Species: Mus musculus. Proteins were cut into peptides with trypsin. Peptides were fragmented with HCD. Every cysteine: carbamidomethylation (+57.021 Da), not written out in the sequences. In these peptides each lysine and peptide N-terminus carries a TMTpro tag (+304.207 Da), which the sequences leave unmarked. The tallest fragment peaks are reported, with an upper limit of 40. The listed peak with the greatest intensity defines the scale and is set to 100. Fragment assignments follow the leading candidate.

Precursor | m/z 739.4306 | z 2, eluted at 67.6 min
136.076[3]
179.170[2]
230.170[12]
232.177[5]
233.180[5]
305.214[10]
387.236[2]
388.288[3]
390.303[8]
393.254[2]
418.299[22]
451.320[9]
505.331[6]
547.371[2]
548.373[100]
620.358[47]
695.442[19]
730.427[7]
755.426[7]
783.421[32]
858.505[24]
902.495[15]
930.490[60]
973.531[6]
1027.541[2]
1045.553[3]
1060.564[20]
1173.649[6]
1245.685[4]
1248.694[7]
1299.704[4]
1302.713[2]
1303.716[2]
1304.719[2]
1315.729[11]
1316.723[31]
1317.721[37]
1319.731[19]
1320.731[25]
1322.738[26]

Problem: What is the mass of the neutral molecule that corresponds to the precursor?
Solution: Take the m/z, subtract 1.00728, multiply what remains by 2, and you get 1476.847 Da.

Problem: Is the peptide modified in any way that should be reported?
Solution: No.

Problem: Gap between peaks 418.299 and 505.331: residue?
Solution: The gap comes to 87.032. The residue that fits is serine (S), residue mass 87.032.

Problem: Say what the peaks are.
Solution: {"imm. Y": 136.076, "cleaved tag": 305.214, "a1": 390.303, "b1": 418.299, "y1": 451.320, "b2": 505.331, "y2": 548.373, "b3": 620.358, "y3": 695.442, "p-H2O++": 730.427, "a4": 755.426, "b4": 783.421, "y4": 858.505, "a5": 902.495, "b5": 930.490, "y5": 973.531, "b6": 1027.541, "y6": 1060.564}

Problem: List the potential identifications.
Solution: LSDYFPK - very high, 99%

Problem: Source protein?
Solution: Cytochrome c1, heme protein, mitochondrial (Cyc1, Q9D0M3), residues 171 to 177.

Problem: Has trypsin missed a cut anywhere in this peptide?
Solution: No missed sites.